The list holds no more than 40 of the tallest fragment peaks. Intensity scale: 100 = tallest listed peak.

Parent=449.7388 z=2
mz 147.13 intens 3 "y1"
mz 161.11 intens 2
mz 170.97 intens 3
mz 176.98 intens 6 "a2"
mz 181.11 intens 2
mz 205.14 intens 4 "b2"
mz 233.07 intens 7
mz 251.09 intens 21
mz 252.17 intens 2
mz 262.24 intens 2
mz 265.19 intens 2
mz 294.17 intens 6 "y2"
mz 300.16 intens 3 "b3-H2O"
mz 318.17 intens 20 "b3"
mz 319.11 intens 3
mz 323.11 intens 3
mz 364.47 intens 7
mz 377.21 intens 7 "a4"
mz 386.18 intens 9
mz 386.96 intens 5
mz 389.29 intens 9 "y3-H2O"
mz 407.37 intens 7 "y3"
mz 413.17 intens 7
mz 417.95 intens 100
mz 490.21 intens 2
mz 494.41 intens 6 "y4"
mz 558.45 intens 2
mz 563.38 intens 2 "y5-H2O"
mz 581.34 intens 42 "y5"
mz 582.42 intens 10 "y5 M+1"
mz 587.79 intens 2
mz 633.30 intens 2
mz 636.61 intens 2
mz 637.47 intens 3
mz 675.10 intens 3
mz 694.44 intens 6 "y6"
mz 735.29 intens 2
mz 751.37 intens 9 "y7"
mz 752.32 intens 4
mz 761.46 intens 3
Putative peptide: M[+15.9949]GISSLFK
Confidence in the match: 0.99
Competing matches: n/a
Mods: oxidation on M1
Bond coverage: 7 of 7
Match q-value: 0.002
Organism: Bacillus subtilis
Order taken from the database: none

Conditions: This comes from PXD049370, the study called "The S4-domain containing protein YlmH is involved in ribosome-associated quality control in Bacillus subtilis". Origin (species): Bacillus subtilis subsp. subtilis str. 168. Sample details: strain: 168; material: cells; medium: LB; extract: anti-FLAG affinity pull-down, in-gel tryptic digest. The peptides result from digestion with trypsin. Analysis was carried out on Q Exactive Plus. Fragment masses are of low resolution, good to about 0.5 m/z.